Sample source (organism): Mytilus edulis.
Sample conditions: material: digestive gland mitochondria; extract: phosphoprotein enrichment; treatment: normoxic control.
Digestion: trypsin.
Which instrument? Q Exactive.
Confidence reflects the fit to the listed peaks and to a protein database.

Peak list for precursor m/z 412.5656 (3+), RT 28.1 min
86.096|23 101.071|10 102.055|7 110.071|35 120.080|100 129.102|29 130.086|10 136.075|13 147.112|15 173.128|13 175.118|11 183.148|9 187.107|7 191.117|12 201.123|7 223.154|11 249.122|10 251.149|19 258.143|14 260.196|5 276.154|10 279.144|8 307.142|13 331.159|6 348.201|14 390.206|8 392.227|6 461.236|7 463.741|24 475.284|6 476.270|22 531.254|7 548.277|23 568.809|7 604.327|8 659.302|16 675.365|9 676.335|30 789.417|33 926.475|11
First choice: VPIHLQSAQSR
Match confidence: 99%
Precursor error: -2.6 ppm; Intensity explained: 40%; Bond coverage: 7 of 10; Taxon: Mytilus edulis
Annotation:
y(1)+	175.118
y(3)+	390.206
y(5)+	548.277
y(6)+	676.335
y(7)+	789.417
y(8)+	926.475
y(8)++	463.741
y(10)++	568.809
y(5)-NH3+	531.254
y(6)-NH3+	659.302
int(PIH)	348.201
imm. L/I	86.096
imm. Q	101.071
imm. H	110.071